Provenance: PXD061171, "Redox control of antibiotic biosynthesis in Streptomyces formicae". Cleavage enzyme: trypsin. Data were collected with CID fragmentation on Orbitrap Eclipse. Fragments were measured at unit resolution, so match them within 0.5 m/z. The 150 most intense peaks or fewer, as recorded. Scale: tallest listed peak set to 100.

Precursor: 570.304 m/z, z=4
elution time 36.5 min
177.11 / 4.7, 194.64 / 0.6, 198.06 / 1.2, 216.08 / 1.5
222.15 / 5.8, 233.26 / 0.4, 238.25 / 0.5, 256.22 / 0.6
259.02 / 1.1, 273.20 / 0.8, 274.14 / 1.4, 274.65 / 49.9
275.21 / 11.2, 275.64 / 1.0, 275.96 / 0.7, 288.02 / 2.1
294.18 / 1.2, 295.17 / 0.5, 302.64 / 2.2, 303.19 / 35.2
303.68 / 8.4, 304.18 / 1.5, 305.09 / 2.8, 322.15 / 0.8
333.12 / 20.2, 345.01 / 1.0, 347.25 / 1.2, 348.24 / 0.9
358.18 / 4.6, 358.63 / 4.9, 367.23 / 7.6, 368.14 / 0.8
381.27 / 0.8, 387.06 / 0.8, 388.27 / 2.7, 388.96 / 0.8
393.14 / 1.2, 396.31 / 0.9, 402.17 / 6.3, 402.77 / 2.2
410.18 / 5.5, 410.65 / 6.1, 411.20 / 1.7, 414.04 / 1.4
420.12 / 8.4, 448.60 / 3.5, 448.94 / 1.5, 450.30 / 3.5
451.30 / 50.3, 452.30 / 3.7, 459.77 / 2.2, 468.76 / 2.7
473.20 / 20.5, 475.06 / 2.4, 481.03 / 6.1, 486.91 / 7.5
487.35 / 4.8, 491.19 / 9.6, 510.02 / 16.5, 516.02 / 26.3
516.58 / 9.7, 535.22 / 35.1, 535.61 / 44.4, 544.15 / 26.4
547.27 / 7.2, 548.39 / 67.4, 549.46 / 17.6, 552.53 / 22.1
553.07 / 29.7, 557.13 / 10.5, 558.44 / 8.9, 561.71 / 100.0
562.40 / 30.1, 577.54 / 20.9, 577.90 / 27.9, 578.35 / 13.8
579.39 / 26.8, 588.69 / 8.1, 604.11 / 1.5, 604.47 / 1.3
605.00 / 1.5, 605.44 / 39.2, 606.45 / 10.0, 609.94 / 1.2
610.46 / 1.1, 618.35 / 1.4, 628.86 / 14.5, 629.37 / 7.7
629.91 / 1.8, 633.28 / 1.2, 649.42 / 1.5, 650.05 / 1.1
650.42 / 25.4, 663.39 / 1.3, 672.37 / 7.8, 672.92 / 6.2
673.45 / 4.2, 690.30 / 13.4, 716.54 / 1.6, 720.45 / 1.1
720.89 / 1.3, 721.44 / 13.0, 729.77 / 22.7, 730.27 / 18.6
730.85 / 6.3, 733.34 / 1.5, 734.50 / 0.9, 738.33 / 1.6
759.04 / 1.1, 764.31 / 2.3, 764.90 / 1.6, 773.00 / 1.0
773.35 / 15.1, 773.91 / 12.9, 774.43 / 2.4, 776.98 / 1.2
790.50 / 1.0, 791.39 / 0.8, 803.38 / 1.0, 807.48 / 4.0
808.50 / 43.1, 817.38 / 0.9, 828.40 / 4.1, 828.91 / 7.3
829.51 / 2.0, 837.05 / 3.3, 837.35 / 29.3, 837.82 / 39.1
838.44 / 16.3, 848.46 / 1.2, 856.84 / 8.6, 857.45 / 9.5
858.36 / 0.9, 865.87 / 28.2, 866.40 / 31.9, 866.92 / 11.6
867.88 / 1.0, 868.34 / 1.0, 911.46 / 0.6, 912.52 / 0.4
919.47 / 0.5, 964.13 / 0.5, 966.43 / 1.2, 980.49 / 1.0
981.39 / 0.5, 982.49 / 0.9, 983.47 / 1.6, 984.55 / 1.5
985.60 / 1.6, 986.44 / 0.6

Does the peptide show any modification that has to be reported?
Yes: a TMTpro tag on the N-terminus and a TMTpro tag on K16.

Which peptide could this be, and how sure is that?
1. [+304.2071]-SRPSSPPQDSDSQGPK[+304.2071] [99%]

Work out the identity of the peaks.
274.65 [b2^2 or y2^2]; 303.19 [y3^2]; 451.30 [y1]; 452.30 [y1 isotope]; 548.39 [y2 or b2]; 562.40 [b8-H2O^2]; 605.44 [y3]; 606.45 [y3 isotope]; 628.86 [b9^2]; 672.37 [b10^2]; 729.77 [b11^2]; 773.35 [b12^2]; 837.82 [b13^2]; 865.87 [y14^2 or b14^2]

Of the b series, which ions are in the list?
b9, b10, b11, b12 and b13.